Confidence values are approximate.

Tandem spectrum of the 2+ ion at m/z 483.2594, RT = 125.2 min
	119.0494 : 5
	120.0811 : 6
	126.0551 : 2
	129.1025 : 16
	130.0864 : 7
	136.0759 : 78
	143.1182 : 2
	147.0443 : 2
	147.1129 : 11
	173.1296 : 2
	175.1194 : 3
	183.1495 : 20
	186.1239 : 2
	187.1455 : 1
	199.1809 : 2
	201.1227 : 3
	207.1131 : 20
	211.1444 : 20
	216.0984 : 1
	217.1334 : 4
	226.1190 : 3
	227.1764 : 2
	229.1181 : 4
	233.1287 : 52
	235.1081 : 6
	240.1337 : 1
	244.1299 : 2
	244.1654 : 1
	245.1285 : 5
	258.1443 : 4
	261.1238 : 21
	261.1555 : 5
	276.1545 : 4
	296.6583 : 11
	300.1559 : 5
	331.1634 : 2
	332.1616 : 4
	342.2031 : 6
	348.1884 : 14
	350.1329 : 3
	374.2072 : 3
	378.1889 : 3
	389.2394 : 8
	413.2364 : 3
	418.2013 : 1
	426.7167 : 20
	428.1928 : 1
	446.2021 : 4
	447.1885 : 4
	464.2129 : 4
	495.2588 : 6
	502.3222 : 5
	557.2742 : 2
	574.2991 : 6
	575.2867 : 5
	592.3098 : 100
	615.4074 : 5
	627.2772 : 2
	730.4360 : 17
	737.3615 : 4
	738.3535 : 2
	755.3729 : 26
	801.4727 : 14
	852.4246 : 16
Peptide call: LPYPFSNK
Confidence: 99%
Modifications: none | Molecular formula: C47H68N10O12 | Matched intensity: 81% | Backbone bonds with an ion: 7 of 7 | From protein: Heparanase (HPSE, Q9Y251) | Location: 466-473 | Organism: Homo sapiens | Precursor neutral mass: 964.504 Da | Order not shown by the fragments: none
Fragment assignments: immonium F = 120.08 | y1-H2O = 129.10 | y1-NH3 = 130.09 | immonium Y = 136.08 | y1 = 147.11 | a2 = 183.15 | FS-CO internal = 207.11 | b2 = 211.14 | PF-CO internal = 217.13 | PY-CO internal = 233.13 | FS internal = 235.11 | y2-NH3 = 244.13 | PF internal = 245.13 | PY internal = 261.12 | y2 = 261.16 | y5++ = 296.66 | y3-NH3 = 331.16 | PFS internal = 332.16 | y3 = 348.19 | b3 = 374.21 | y6++ = 378.19 | y7-NH3++ = 418.20 | y7++ = 426.72 | PFSN internal = 446.20 | y4 = 495.26 | y5-H2O = 574.30 | y5-NH3 = 575.29 | y5 = 592.31 | y6-H2O = 737.36 | y6-NH3 = 738.35 | y6 = 755.37 | y7 = 852.42

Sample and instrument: The sample was obtained from Homo sapiens. Sample details: material: cell line; strain: OVISE. Digestion: trypsin. Fragmentation used: HCD.